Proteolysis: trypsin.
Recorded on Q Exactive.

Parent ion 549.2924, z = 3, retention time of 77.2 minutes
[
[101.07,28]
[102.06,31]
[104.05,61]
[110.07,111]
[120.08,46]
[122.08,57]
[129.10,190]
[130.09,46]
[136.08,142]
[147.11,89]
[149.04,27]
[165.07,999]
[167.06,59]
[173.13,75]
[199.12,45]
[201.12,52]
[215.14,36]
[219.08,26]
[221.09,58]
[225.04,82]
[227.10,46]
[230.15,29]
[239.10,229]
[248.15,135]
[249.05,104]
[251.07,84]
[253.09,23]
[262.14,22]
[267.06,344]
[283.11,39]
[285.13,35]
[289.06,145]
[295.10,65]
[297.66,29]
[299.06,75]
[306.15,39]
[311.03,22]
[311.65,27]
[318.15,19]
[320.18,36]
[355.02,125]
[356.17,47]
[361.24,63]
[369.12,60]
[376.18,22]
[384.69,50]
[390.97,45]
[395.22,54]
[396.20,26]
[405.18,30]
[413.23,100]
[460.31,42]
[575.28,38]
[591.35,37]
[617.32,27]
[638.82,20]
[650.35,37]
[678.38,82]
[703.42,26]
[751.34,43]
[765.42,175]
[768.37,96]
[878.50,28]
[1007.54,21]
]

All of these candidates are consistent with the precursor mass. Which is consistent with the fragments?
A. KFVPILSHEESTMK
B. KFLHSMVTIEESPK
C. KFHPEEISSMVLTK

C, i.e. KFHPEEISSMVLTK.

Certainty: confident, 99%
Fragment annotation: 102.06 is immonium E, 104.05 is immonium M, 110.07 is immonium H, 120.08 is immonium F, 129.10 is y1-H2O+, 130.09 is y1-NH3+, 230.15 is y2-H2O+, 311.65 is b5-NH3++, 318.15 is int(SMV), 361.24 is y3+, 376.18 is b6-NH3++, 384.69 is b6++, 395.22 is b3-H2O+, 396.20 is b3-NH3+, 405.18 is int(SSMV), 413.23 is b3+, 460.31 is y4+, 591.35 is y5+, 617.32 is y11++, 678.38 is y6+, 751.34 is b6-NH3+, 765.42 is y7+, 768.37 is b6+, 878.50 is y8+, 1007.54 is y9+